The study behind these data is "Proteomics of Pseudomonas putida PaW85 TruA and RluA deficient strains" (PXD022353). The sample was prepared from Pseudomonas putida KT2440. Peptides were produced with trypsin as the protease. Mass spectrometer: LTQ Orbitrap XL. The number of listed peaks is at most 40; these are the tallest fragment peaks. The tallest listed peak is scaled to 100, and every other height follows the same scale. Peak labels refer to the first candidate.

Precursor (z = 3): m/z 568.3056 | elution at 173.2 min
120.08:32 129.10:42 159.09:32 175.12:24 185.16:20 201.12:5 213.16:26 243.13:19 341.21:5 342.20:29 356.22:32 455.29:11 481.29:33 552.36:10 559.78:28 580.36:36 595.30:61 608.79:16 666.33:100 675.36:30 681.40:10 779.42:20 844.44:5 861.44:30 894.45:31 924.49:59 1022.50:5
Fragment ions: 175.12 y1, 595.30 y4, 666.33 y5, 779.42 y6, 894.45 y7, 1022.50 y8, 481.29 b4, 580.36 b5, 681.40 b6, 341.21 b6++, 924.49 b8, 552.36 a5, 201.12 int. VT, 120.08 immonium F, 159.09 immonium W
Candidate peptides: {"RPVQVTQDLASFWR": "99%"}
Modifications: none; Molecular formula: C77H119N23O21; Calculated mass: 1701.8951 Da; Matched intensity: 62%; Bonds covered: 8 of 13; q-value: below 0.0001; Protein's organism: Pseudomonas putida; Neutral mass: 1701.895 Da; Residues the ladder does not order: R1-Q4, S11-W13